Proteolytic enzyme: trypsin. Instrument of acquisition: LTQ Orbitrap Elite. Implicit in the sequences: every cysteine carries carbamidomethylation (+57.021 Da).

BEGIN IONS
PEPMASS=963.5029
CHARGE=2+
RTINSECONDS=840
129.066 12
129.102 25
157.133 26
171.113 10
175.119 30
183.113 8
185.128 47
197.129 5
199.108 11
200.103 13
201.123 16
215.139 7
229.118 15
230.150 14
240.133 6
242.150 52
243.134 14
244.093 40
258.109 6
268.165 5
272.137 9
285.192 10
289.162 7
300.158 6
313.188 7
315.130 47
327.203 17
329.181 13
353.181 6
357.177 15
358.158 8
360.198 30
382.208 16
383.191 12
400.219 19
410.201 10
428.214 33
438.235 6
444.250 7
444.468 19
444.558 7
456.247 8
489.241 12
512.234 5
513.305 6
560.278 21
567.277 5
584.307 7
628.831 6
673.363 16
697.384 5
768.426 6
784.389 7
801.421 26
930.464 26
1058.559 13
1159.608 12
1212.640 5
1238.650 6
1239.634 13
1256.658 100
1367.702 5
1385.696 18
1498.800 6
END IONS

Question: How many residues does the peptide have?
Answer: 18 residues in total.

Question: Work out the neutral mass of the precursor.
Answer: 1924.991 Da, from (m/z − 1.00728) × 2.

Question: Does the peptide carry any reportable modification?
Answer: Nope.

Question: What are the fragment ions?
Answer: 1256.658 is y11 | 242.150 is b3 | 315.130 is internal EAN | 185.128 is b2 | 244.093 is internal GAD | 428.214 is b5 | 360.198 is y3 | 175.119 is y1 | 157.133 is a2 | 930.464 is y8 | 801.421 is y7 | 560.278 is y5 | 400.219 is a5 | 1385.696 is y12 | 327.203 is internal PTK | 201.123 is internal DL-CO | 673.363 is y6 | 229.118 is internal DL | 357.177 is internal GADL | 243.134 is internal LE | 230.150 is internal TK | 1058.559 is y9 | 1239.634 is y11-NH3 | 200.103 is internal AGA | 129.066 is internal AG | 489.241 is y4 | 1159.608 is y10 | 199.108 is internal PT | 410.201 is b5-H2O | 171.113 is internal PT-CO | 285.192 is a4 | 272.137 is y2-NH3 | 358.158 is internal DLE | 456.247 is internal EPTK | 313.188 is b4 | 584.307 is internal PTKEQ | 784.389 is y7-NH3 | 289.162 is y2 | 215.139 is internal LE-CO | 628.831 is y11 2+ | 1238.650 is y11-H2O | 258.109 is internal EQ | 1367.702 is y12-H2O | 697.384 is internal PTKEQL

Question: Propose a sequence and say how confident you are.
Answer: LAGADLEPTKEQLAEANR
Confidence in the match: 0.99

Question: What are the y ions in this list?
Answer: y1, y2, y3, y4, y5, y6, y7, y8, y9, y10, y11 and y12.

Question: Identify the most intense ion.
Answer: The peak at m/z 1256.658 is assigned to y11, which represents the last 11 residues (PTKEQLAEANR), charge 1+.

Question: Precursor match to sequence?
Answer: Theory gives m/z 963.5000; the error is then +3.0 ppm.